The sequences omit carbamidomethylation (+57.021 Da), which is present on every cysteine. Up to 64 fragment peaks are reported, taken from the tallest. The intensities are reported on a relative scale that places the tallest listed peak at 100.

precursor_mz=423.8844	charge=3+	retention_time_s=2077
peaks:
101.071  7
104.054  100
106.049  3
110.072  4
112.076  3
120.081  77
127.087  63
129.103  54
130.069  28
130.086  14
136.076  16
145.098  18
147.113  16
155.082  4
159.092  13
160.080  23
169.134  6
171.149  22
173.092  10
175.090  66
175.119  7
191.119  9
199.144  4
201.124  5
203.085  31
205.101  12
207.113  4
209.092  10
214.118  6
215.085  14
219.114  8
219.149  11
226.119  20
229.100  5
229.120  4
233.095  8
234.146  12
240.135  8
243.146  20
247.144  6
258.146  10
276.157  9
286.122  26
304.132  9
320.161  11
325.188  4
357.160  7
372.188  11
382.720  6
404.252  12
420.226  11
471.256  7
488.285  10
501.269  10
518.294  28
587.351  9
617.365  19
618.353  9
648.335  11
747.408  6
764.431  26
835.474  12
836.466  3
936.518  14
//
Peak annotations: 104.054 Imm-M, 120.081 Imm-F, 175.090 a2, 129.103 y1-H2O, 203.085 b2, 130.069 y2-NH3^2, 518.294 y4, 286.122 internal AMT-H2O, 764.431 y6, 243.146 internal NK, 617.365 y5, 145.098 internal TA-CO, 147.113 y1, 130.086 y1-NH3, 936.518 y8, 215.085 internal MT-H2O, 835.474 y7, 205.101 internal MT-CO, 404.252 y3, 320.161 internal TAF, 219.149 internal FV-CO, 372.188 internal NKE, 173.092 internal TA, 501.269 y4-NH3, 258.146 y2-H2O, 304.132 internal AMT, 191.119 internal AF-CO, 276.157 y2, 219.114 internal AF, 233.095 internal MT, 471.256 internal VNKE, 747.408 y6-NH3, 214.118 internal VN, 247.144 internal FV, 382.720 y6^2, 155.082 internal TA-H2O
Assignment: MAMTAFVNKEK - 99%
Mods: none
Calculated mass: 1268.6257 Da
Error: +4.4 ppm
Bond coverage: 9 of 10
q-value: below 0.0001
Measured neutral mass: 1268.631 Da
Order taken from the database: M1-A2

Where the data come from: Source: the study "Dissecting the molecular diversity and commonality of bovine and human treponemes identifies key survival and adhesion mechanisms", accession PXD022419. The sample: material: cell pellet. Protease used: trypsin. These spectra were measured on Q Exactive.